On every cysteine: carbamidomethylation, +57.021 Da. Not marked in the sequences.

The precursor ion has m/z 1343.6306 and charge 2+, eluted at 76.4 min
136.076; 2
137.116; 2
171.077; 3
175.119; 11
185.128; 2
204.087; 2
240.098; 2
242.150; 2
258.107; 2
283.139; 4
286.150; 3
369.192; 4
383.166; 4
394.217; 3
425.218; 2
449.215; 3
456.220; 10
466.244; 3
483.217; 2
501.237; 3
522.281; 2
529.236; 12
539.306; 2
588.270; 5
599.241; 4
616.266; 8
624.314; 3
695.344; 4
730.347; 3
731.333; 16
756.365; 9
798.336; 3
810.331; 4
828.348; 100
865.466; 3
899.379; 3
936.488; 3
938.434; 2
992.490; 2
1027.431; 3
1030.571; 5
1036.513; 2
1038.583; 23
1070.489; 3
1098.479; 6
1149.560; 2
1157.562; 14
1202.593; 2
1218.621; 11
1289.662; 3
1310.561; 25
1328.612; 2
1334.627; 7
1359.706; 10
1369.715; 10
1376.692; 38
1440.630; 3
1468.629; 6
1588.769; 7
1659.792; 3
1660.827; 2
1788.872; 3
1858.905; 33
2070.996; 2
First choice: [Carbamyl]-SGADRSPNAGAAPDSAPGQAAVASAYQR
Match confidence: probable
PTMs: carbamylation on the N-terminus; Calculated monoisotopic mass: 2685.2491 Da; Mass error: -0.9 ppm; Protein match: Phenylethanolamine N-methyltransferase (PNMT, P11086); Location: 2-29; Protein's organism: Homo sapiens; Precursor neutral mass: 2685.247 Da; Order not shown by the fragments: S1-N8, G10-A11, P13-D14, P17-Q19, A21-V22, S24-A25, Y26-Q27
Ion assignments: 175.12 [y1]; 466.24 [y3]; 624.31 [y5]; 695.34 [y6]; 865.47 [y8]; 936.49 [y9]; 1218.62 [y12]; 1289.66 [y13]; 1376.69 [y14]; 1588.77 [y16]; 1659.79 [y17]; 1858.91 [y20]; 828.35 [b8]; 899.38 [b9]; 1098.48 [b12]; 1310.56 [b14]; 1468.63 [b16]; 286.15 [y2-17]; 449.22 [y3-17]; 1070.49 [y23-17^2+]; 1334.63 [parent-18^2+]; 242.15 [int. AAV]; 283.14 [int. PNA]; 456.22 [int. DRSP]; 136.08 [imm. Y]

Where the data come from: The sample comes from Homo sapiens. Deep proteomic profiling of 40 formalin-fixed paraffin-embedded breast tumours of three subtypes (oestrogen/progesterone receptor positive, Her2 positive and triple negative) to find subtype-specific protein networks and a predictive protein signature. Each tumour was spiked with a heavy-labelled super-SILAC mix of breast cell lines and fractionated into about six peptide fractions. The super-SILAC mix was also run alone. Experimental condition: material: breast tumour tissue (FFPE) spiked with super-SILAC mix. The sample was digested using trypsin. Dissociation method: HCD.